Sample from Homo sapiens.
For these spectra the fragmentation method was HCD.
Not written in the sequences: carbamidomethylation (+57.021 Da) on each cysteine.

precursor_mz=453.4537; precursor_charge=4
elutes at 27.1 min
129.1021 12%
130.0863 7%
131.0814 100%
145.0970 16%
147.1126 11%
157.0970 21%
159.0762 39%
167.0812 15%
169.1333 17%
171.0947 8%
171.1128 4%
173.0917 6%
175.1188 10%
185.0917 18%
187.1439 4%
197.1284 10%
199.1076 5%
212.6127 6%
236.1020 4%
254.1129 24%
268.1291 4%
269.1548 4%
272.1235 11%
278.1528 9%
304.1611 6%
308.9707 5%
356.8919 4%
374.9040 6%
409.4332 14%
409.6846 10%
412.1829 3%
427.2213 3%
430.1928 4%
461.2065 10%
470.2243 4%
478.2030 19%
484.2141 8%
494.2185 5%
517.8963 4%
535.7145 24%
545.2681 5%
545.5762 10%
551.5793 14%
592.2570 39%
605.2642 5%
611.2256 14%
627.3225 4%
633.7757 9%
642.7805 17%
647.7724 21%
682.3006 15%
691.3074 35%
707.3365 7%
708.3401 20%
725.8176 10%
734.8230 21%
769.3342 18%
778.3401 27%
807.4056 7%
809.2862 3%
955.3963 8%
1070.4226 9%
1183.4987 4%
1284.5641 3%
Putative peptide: SAPSSPTLDCEKM(ox)DSAV (near certain, 99%)
PTMs: oxidation on M13; Precursor error: +5.3 ppm; Protein match: Nuclear distribution protein nudE-like 1 (NDEL1, Q9GZM8); Species: Homo sapiens; Observed mass: 1809.786 Da
Annotated peaks:
mz,ion
131.08,a2
157.10,int. PS-CO
159.08,b2
167.08,int. PS-H2O
171.11,y2-H2O
185.09,int. PS
199.11,int. PT
254.11,int. PSS-H2O
272.12,int. PSS
412.18,b5-H2O
427.22,int. PTLD
430.19,b5
470.22,int. PSSPT
478.20,y8²⁺
535.71,y9²⁺
592.26,y10²⁺
633.78,y11-H2O²⁺
642.78,y11²⁺
682.30,y12-H2O²⁺
691.31,y12²⁺
725.82,y13-H2O²⁺
734.82,y13²⁺
769.33,y14-H2O²⁺
778.34,y14²⁺
955.40,y8
1070.42,y9
1183.50,y10
1284.56,y11